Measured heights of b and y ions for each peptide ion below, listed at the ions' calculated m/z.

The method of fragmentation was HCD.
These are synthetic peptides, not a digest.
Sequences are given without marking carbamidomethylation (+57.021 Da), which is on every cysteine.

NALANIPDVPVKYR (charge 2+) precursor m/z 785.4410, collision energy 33
175.119 ... 3% "y1"
186.087 ... 22% "b2"
299.171 ... 44% "b3"
338.182 ... 3% "y2"
370.208 ... 12% "b4"
466.277 ... 2% "y3"
484.251 ... 13% "b5"
487.277 ... 6% "y8(2+)"
543.819 ... 1% "y9(2+)"
565.346 ... 1% "y4"
597.336 ... 12% "b6"
600.840 ... 1% "y10(2+)"
636.359 ... 2% "y11(2+)"
662.398 ... 13% "y5"
692.901 ... 1% "y12(2+)"
728.420 ... 1% "y13(2+)"
761.467 ... 40% "y6"
876.494 ... 3% "y7"
908.484 ... 1% "b9"
973.547 ... 100% "y8"
1086.631 ... 9% "y9"
1200.674 ... 15% "y10"
1271.711 ... 16% "y11"
1384.795 ... 2% "y12"

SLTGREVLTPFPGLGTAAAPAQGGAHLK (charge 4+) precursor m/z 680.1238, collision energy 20
147.113 ... 1% "y1"
201.123 ... 6% "b2"
372.206 ... 2% "b7(2+)"
428.748 ... 5% "b8(2+)"
439.746 ... 12% "y9(2+)"
475.264 ... 2% "y10(2+)"
479.272 ... 20% "b9(2+)"
506.279 ... 49% "y17(3+)"
510.783 ... 2% "y11(2+)"
527.798 ... 8% "b10(2+)"
555.302 ... 2% "y18(3+)"
582.336 ... 4% "y6"
587.653 ... 50% "y19(3+)"
596.825 ... 2% "y13(2+)"
601.332 ... 12% "b11(2+)"
621.336 ... 14% "y20(3+)"
625.336 ... 11% "y14(2+)"
649.859 ... 3% "b12(2+)"
678.370 ... 2% "b13(2+)"
681.878 ... 4% "y15(2+)"
710.389 ... 9% "y16(2+)"
710.394 ... 9% "y7"
734.912 ... 2% "b14(2+)"
743.405 ... 5% "b7"
758.915 ... 100% "y17(2+)"
832.449 ... 6% "y18(2+)"
839.791 ... 10% "y26(3+)"
856.489 ... 11% "b8"
878.484 ... 12% "y9"
880.976 ... 57% "y19(2+)"
931.500 ... 6% "y20(2+)"
949.521 ... 3% "y10"
957.536 ... 31% "b9"
988.042 ... 1% "y21(2+)"
1201.658 ... 12% "b11"

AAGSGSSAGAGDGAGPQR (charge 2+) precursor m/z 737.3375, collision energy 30
143.081 ... 9% "b2"
175.119 ... 11% "y1"
200.103 ... 11% "b3"
287.135 ... 9% "b4"
400.230 ... 11% "y3"
457.252 ... 28% "y4"
585.310 ... 33% "y6"
666.300 ... 11% "y16(2+)"
700.337 ... 10% "y7"
701.819 ... 25% "y17(2+)"
757.359 ... 47% "y8"
828.396 ... 26% "y9"
885.417 ... 100% "y10"
956.454 ... 55% "y11"
1043.486 ... 35% "y12"
1130.518 ... 13% "y13"
1187.540 ... 17% "y14"

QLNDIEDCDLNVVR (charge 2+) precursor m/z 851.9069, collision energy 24
175.119 ... 15% "y1"
242.150 ... 22% "b2"
274.187 ... 19% "y2"
356.193 ... 6% "b3"
373.256 ... 10% "y3"
471.220 ... 15% "b4"
487.299 ... 17% "y4"
560.259 ... 1% "y9(2+)"
584.304 ... 11% "b5"
600.383 ... 13% "y5"
616.801 ... 2% "y10(2+)"
674.314 ... 1% "y11(2+)"
713.346 ... 4% "b6"
715.410 ... 11% "y6"
731.336 ... 5% "y12(2+)"
787.878 ... 3% "y13(2+)"
828.373 ... 4% "b7"
875.440 ... 23% "y7"
988.404 ... 1% "b8"
990.467 ... 51% "y8"
1103.431 ... 1% "b9"
1119.510 ... 100% "y9"
1216.515 ... 1% "b10"
1232.594 ... 20% "y10"
1330.558 ... 1% "b11"
1347.621 ... 17% "y11"
1429.626 ... 1% "b12"
1461.664 ... 35% "y12"
1528.695 ... 1% "b13"
1574.748 ... 2% "y13"

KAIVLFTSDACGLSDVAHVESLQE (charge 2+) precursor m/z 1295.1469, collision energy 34
148.060 ... 1% "y1"
200.139 ... 2% "b2"
276.119 ... 3% "y2"
313.223 ... 8% "b3"
412.292 ... 13% "b4"
525.376 ... 10% "b5"
605.278 ... 1% "y5"
672.444 ... 8% "b6"
704.346 ... 1% "y6"
773.492 ... 3% "b7"
789.895 ... 1% "b15(2+)"
841.405 ... 5% "y7"
860.524 ... 1% "b8"
912.442 ... 3% "y8"
943.477 ... 3% "b18(2+)"
975.551 ... 2% "b9"
993.012 ... 1% "b19(2+)"
1011.511 ... 2% "y9"
1046.588 ... 2% "b10"
1057.533 ... 2% "b20(2+)"
1101.049 ... 1% "b21(2+)"
1157.591 ... 1% "b22(2+)"
1206.619 ... 1% "b11"
1213.570 ... 2% "y11"
1221.620 ... 3% "b23(2+)"
1263.640 ... 100% "b12"
1383.675 ... 1% "y13"

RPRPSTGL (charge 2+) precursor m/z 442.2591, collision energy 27
132.102 ... 25% "y1"
189.123 ... 32% "y2"
254.161 ... 19% "b2"
290.171 ... 10% "y3"
297.677 ... 12% "b5(2+)"
348.201 ... 11% "b6(2+)"
376.712 ... 27% "b7(2+)"
377.203 ... 29% "y4"
410.262 ... 16% "b3"
474.256 ... 27% "y5"
630.357 ... 19% "y6"
727.410 ... 100% "y7"

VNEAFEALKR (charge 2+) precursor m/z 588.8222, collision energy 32
175.119 ... 24% "y1"
214.119 ... 55% "b2"
303.214 ... 8% "y2"
308.692 ... 1% "y5(2+)"
343.161 ... 34% "b3"
382.227 ... 7% "y6(2+)"
414.198 ... 9% "b4"
416.298 ... 9% "y3"
417.745 ... 11% "y7(2+)"
482.267 ... 15% "y8(2+)"
487.335 ... 32% "y4"
539.288 ... 43% "y9(2+)"
561.267 ... 2% "b5"
616.378 ... 49% "y5"
690.309 ... 1% "b6"
761.346 ... 1% "b7"
763.446 ... 100% "y6"
834.483 ... 84% "y7"
874.430 ... 1% "b8"
963.526 ... 69% "y8"
1077.569 ... 23% "y9"

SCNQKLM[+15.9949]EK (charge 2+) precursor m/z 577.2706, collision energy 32
147.113 ... 43% "y1"
248.070 ... 100% "b2"
276.155 ... 31% "y2"
362.113 ... 16% "b3"
423.191 ... 34% "y3"
453.739 ... 33% "y7(2+)"
490.171 ... 25% "b4"
533.755 ... 57% "y8(2+)"
536.275 ... 66% "y4"
618.266 ... 8% "b5"
664.370 ... 46% "y5"
731.350 ... 24% "b6"
792.428 ... 23% "y6"
878.386 ... 11% "b7"
906.471 ... 90% "y7"
1007.428 ... 13% "b8"

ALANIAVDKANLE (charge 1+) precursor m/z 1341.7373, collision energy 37
185.128 ... 64% "b2"
256.166 ... 34% "b3"
370.208 ... 100% "b4"
483.293 ... 28% "b5"
554.330 ... 17% "b6"
574.320 ... 14% "y5"
967.557 ... 6% "b10"

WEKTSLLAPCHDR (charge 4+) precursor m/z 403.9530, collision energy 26
175.119 ... 7% "y1"
214.106 ... 2% "y3(2+)"
252.447 ... 1% "y6(3+)"
290.141 ... 5% "y7(3+)"
290.146 ... 5% "y2"
294.121 ... 2% "y4(2+)"
316.129 ... 2% "b2"
316.656 ... 1% "b5(2+)"
327.836 ... 1% "y8(3+)"
342.648 ... 100% "y5(2+)"
373.198 ... 1% "b6(2+)"
378.166 ... 45% "y6(2+)"
390.529 ... 1% "y10(3+)"
427.205 ... 18% "y3"
433.228 ... 2% "y11(3+)"
434.708 ... 17% "y7(2+)"
476.242 ... 5% "y12(3+)"
491.250 ... 6% "y8(2+)"
513.785 ... 1% "b9(2+)"
534.766 ... 4% "y9(2+)"
585.290 ... 8% "y10(2+)"
587.235 ... 12% "y4"
632.304 ... 3% "b5"
684.288 ... 43% "y5"
745.388 ... 3% "b6"
755.325 ... 9% "y6"
858.472 ... 1% "b7"
868.409 ... 2% "y7"
981.493 ... 1% "y8"

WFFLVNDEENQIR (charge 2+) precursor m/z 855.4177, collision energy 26
175.119 ... 10% "y1"
288.203 ... 7% "y2"
334.155 ... 56% "b2"
416.262 ... 5% "y3"
481.223 ... 54% "b3"
509.233 ... 1% "y8(2+)"
530.305 ... 11% "y4"
558.768 ... 3% "y9(2+)"
594.307 ... 23% "b4"
615.310 ... 3% "y10(2+)"
659.347 ... 11% "y5"
688.844 ... 22% "y11(2+)"
693.376 ... 18% "b5"
762.378 ... 5% "y12(2+)"
788.390 ... 17% "y6"
807.419 ... 3% "b6"
903.417 ... 22% "y7"
922.446 ... 3% "b7"
1017.460 ... 100% "y8"
1051.488 ... 1% "b8"
1116.528 ... 64% "y9"
1180.531 ... 1% "b9"
1229.612 ... 36% "y10"
1294.574 ... 1% "b10"
1376.680 ... 39% "y11"
1422.632 ... 1% "b11"
1523.749 ... 3% "y12"
1535.717 ... 1% "b12"